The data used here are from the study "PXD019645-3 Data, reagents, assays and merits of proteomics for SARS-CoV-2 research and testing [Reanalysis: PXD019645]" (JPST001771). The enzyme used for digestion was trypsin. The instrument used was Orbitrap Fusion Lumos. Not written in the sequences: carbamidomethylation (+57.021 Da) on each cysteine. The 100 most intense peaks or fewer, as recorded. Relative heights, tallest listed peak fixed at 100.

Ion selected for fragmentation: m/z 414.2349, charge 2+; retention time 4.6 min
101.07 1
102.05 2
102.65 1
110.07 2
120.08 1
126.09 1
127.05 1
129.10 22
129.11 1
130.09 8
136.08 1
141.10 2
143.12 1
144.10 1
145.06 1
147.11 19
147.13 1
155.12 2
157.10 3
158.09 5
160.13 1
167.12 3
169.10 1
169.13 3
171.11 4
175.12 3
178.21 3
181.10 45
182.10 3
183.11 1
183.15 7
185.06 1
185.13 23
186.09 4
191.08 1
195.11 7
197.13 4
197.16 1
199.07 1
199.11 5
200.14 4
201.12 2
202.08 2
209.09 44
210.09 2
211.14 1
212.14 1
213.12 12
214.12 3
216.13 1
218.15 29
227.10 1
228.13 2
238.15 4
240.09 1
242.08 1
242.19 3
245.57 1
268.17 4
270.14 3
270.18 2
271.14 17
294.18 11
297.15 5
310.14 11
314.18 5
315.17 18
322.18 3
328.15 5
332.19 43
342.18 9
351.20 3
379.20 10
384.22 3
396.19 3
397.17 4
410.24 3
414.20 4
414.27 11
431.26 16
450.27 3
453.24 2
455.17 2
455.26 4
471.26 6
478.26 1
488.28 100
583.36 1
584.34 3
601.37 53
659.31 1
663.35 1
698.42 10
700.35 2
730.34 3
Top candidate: EPLGVNAK
Estimated confidence: 0.99
Next best: none found
Modifications: none
Calculated monoisotopic mass: 826.4549 Da
Backbone bonds with an ion: 7 of 7
Marked peaks:
- 102.05: a1
- 129.10: y1-H2O
- 130.09: y1-NH3
- 143.12: internal-LG-CO
- 147.11: y1
- 157.10: internal-GV
- 158.09: internal-NA-CO
- 171.11: internal-LG
- 183.15: internal-PL-CO
- 186.09: internal-NA
- 199.11: a2
- 200.14: y2-H2O
- 201.12: y2-NH3
- 209.09: b2-H2O
- 210.09: b2-H2O isotope
- 211.14: internal-PL
- 214.12: internal-VN
- 216.13: y4^2
- 218.15: y2
- 227.10: b2
- 268.17: internal-PLG
- 270.18: internal-LGV
- 271.14: internal-GVN
- 314.18: y3-H2O
- 315.17: y3-NH3
- 322.18: b3-H2O
- 332.19: y3
- 342.18: internal-GVNA
- 379.20: b4-H2O
- 384.22: internal-LGVN
- 431.26: y4
- 471.26: y5-NH3
- 478.26: b5-H2O
- 488.28: y5
- 584.34: y6-NH3
- 601.37: y6
- 663.35: b7-H2O
- 698.42: y7